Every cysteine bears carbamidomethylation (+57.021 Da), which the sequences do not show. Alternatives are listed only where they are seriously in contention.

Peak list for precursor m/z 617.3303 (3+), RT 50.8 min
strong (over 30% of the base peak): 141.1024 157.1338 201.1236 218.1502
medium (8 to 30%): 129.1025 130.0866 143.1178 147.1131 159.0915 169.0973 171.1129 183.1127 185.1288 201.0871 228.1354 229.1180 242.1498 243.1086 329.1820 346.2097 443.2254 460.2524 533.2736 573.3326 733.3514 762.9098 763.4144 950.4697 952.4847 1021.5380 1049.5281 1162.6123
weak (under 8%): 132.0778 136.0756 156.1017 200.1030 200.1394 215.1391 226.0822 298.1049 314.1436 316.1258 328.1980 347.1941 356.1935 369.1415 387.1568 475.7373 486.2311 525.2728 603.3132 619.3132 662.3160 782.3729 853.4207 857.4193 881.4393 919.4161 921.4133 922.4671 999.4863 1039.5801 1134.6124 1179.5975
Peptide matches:
1. DLPAEERPAAGAVINQAK, 90%
Modified residues: none
Chemical formula: C79H132N24O27
Theoretical neutral mass: 1848.9694 Da
Mass error: -0.2 ppm
Intensity explained: 43%
Cleavages seen: 8 of 17
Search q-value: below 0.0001
From protein: Phenylalanine--tRNA ligase alpha subunit (pheS, B4ETL0)
Protein positions: 47-64
Species: Proteus mirabilis
Measured neutral mass: 1848.969 Da
Residues the ladder does not order: D1-L2, A4-R7, P8-V13
Ion assignments: y1-H2O (129.1025) | y1-NH3 (130.0866) | y1 (147.1131) | AAG internal (200.1030) | y2-H2O (200.1394) | a2 (201.1236) | y2 (218.1502) | GAV internal (228.1354) | b2 (229.1180) | NQA internal (314.1436) | y3-H2O (328.1980) | y3-NH3 (329.1820) | y3 (346.2097) | INQ internal (356.1935) | y4-NH3 (443.2254) | y4 (460.2524) | AEER internal (486.2311) | y5 (573.3326) | y15²⁺ (762.9098) | y15²⁺ isotope (763.4144) | y11 (1039.5801)
Probably mixed in: ALEGEAEWEAK, charge 2, m/z 616.79; its peaks: b2 (185.1288) | y3 (347.1941) | y4 (533.2736) | y5 (662.3160) | y6 (733.3514) | y8 (919.4161)

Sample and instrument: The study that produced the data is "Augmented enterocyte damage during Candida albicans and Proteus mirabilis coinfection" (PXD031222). The study's record names Candida albicans and Proteus mirabilis HI4320. Experimental condition: strain: HI4320; medium: KBM cell culture medium; treatment: none (unconditioned medium); time: 5 h. Digestion was done with trypsin. Measurements were performed with Q Exactive HF as the instrument.